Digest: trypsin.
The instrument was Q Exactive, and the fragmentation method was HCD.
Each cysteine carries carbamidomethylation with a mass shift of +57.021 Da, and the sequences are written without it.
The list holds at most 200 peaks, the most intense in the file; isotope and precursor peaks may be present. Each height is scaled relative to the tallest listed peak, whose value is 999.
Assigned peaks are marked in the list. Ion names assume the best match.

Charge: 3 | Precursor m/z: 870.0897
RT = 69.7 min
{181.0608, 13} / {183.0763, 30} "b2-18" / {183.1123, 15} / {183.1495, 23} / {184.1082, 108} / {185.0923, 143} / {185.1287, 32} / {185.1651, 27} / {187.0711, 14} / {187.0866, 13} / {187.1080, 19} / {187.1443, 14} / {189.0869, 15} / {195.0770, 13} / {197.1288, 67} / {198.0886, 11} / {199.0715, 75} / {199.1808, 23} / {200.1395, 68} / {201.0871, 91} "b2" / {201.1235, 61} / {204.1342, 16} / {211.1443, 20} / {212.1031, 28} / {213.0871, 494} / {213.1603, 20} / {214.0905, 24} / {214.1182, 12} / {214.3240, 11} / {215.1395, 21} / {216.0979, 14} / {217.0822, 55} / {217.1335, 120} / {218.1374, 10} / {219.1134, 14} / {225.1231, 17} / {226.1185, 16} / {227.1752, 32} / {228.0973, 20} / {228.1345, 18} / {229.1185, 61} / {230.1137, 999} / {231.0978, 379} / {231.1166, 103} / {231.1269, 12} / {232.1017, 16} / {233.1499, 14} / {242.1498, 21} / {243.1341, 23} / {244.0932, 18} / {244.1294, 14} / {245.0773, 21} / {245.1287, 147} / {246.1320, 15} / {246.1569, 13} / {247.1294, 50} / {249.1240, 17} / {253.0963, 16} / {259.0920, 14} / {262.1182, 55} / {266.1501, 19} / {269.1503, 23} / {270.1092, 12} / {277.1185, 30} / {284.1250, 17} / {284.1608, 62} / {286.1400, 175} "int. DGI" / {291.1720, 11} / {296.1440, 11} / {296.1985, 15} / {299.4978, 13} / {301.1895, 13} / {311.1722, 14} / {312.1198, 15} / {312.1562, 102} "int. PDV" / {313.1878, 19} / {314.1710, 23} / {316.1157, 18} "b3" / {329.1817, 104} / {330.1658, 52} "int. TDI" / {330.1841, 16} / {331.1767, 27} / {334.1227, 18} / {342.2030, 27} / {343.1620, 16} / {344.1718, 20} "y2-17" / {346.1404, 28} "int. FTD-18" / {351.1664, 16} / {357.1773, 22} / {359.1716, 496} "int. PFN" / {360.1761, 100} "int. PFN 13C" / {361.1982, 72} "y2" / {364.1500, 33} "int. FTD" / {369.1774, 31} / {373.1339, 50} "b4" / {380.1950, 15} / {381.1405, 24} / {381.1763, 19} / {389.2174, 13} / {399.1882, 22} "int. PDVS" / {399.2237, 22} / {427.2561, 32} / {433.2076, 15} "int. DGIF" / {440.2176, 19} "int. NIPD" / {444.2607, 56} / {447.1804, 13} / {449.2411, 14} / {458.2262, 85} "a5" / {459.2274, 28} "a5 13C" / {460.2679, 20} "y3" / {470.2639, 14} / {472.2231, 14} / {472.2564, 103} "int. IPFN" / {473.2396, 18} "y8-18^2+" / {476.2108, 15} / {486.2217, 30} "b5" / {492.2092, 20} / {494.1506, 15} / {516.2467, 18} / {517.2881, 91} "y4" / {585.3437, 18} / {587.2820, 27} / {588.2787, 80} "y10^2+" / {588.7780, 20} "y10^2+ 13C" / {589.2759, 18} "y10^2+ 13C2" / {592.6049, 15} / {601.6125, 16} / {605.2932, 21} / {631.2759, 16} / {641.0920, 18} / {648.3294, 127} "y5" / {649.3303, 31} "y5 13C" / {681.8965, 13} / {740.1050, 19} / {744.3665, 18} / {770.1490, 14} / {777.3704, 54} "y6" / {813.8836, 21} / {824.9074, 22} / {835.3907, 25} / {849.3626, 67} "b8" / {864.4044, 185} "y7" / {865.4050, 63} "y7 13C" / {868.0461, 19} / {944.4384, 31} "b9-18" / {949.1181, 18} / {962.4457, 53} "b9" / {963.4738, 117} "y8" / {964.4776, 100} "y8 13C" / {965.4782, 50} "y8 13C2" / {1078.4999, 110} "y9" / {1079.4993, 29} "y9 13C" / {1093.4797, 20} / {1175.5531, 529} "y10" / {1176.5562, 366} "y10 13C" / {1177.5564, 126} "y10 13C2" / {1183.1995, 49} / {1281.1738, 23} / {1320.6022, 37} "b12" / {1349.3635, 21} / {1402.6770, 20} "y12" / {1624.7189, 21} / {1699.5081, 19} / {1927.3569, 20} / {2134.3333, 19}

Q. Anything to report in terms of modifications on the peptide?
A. No.

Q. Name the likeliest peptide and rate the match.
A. AEDGIFTDIPFNIPDVSEMGVWR, probability 99%

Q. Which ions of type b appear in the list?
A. b2, b3, b4, b5, b8, b9 and b12.

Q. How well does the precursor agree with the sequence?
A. The error is +6.0 ppm relative to the theoretical m/z of 870.0845.

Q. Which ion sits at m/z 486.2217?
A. It is b5 at m/z 486.2217: the first 5 residues (AEDGI), charge 1+.

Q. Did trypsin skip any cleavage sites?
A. The peptide contains none.